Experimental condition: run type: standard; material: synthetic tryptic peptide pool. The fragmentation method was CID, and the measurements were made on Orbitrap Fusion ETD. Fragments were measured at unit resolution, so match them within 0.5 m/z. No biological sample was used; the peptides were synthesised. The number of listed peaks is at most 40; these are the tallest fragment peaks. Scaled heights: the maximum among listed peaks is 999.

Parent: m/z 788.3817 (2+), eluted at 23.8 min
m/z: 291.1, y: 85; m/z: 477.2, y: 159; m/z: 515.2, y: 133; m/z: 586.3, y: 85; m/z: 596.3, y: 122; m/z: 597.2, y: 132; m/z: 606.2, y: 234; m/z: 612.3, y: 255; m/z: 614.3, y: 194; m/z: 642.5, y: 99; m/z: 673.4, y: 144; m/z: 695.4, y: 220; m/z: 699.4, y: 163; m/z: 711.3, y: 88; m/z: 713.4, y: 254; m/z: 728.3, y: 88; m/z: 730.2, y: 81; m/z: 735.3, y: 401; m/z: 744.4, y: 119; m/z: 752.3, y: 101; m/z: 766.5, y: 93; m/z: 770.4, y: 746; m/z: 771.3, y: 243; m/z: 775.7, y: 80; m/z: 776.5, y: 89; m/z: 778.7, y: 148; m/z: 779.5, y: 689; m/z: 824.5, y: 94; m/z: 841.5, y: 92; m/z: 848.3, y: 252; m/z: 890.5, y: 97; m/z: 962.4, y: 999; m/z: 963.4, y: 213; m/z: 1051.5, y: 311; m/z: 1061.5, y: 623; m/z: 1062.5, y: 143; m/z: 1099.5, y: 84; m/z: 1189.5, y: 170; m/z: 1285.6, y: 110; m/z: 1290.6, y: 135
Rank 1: VGETQVNLEEGESGK [99%]
Explained intensity: 62% | Measured neutral mass: 1574.749 Da | Cleavage: one end was not made by the enzyme | Residues the ladder does not order: V1-E3, G11-E12, S13-K15
Assignments: 962.4 y9, 779.5 precursor-18^2+, 1061.5 y10, 735.3 y7, 848.3 y8, 606.2 y6, 963.4 y9 13C, 614.3 b6, 1189.5 y11, 477.2 y5, 1062.5 y10 13C, 1290.6 y12, 515.2 b5, 597.2 b6-17, 596.3 b6-18, 1285.6 b12, 824.5 b8-17, 841.5 b8, 728.3 b7, 711.3 b7-17, 291.1 y3, 586.3 a6, 1099.5 b10